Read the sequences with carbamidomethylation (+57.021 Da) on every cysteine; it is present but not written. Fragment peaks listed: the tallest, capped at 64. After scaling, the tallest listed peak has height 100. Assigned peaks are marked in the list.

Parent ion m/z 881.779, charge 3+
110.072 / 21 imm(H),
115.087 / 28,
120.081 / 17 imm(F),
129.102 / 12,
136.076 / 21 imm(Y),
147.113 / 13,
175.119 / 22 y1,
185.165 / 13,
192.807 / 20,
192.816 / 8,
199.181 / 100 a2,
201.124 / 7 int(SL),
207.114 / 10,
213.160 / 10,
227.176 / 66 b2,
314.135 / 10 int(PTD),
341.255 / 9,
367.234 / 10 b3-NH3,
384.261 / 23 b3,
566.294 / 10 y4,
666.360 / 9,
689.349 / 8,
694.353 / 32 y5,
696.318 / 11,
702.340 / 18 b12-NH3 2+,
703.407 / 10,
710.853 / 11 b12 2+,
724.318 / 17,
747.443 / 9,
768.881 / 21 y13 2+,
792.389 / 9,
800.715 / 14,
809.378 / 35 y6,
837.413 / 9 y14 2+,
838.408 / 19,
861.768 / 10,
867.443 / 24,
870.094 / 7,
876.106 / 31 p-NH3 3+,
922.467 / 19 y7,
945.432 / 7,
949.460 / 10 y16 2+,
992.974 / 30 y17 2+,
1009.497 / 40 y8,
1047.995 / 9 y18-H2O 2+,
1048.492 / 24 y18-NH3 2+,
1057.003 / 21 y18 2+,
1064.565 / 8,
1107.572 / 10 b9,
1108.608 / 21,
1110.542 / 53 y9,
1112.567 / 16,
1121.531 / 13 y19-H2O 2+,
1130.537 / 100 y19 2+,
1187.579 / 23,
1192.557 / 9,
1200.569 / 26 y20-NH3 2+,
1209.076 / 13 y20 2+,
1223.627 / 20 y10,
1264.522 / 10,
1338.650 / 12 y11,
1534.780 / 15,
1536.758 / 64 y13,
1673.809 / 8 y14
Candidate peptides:
* LLR[+0.9840]FQSSHHPTDITSLDQYVER, 99%
Modifications: citrullination on R3 | Elemental formula: C116H179N33O38 | Species: Homo sapiens | Measured neutral mass: 2642.315 Da

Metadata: Sampled organism(s): Homo sapiens. Conditions of this sample: material: saliva; clinical group: healthy; fraction: 6. Digestion: trypsin. Fragmentation | HCD.